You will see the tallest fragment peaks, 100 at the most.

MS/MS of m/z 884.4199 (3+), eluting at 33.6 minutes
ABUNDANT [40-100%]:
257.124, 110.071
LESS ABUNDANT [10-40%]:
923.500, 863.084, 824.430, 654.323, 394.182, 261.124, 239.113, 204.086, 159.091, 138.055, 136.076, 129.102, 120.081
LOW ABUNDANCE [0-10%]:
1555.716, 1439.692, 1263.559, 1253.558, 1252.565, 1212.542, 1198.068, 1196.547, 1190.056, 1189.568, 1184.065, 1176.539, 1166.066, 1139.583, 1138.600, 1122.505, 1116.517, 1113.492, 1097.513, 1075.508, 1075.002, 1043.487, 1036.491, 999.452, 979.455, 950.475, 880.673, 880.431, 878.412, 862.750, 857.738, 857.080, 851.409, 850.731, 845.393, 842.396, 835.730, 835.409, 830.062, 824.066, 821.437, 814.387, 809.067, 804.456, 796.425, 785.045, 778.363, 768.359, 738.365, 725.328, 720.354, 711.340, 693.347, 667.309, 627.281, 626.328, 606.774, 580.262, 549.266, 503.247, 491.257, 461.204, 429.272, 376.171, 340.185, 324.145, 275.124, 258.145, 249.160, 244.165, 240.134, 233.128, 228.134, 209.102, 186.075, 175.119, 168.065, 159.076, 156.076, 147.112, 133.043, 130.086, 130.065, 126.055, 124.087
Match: YPIEHGIITNWDDM(ox)EKIWHHT
Estimated confidence: firm
Modified residues: oxidation on M14 | Formula: C121H171N31O35S | Calculated mass: 2650.2275 Da | Mass error: +3.9 ppm | Bonds covered: 13 of 20 | Order not fixed by the main ion series: I3-E4, H5-I8, T9-N10, W11-D12, H20-T21
Explained peaks: 110.071 imm. H; 257.124 y2; 136.076 imm. Y; 239.113 y2-H2O; 159.091 imm. W; 863.084 parent-CH4SO+++; 394.182 y3; 654.323 b11-NH3++; 923.500 b8; 261.124 b2; 878.412 parent-H2O+++; 1198.068 b19++; 580.262 y4; 1138.600 b10; 233.128 a2; 275.124 int HH; 693.347 y5; 503.247 b4; 1439.692 b12; 1075.508 y17++ 13C; 830.062 y20+++; 711.340 b12-H2O++; 821.437 y6; 258.145 int EK; 606.774 y9++; 1189.568 b19-NH3++; 950.475 y7; 340.185 int PIE; 1097.513 y8; 1075.002 y17++; 376.171 y3-H2O; 240.134 int EK-H2O; 1036.491 b17++; 549.266 y8++; 461.204 int WHH; 720.354 b12++; 324.145 int WH; 1212.542 y9

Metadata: Sample source (organism): Homo sapiens. The study characterises the normal human urinary proteome and endogenous peptidome as a reference for biomarker discovery. Urine from six healthy individuals was separated by ultrafiltration into a protein fraction and an endogenous peptide fraction, which were each fractionated and analysed by LC-MS/MS in duplicate injections. Conditions of this sample: material: urine; clinical group: healthy; extract: protein fraction (ultrafiltration retentate, digested); fraction: fraction 7-9; method: LC-MS/MS, Q Exactive. The fragments were produced by HCD.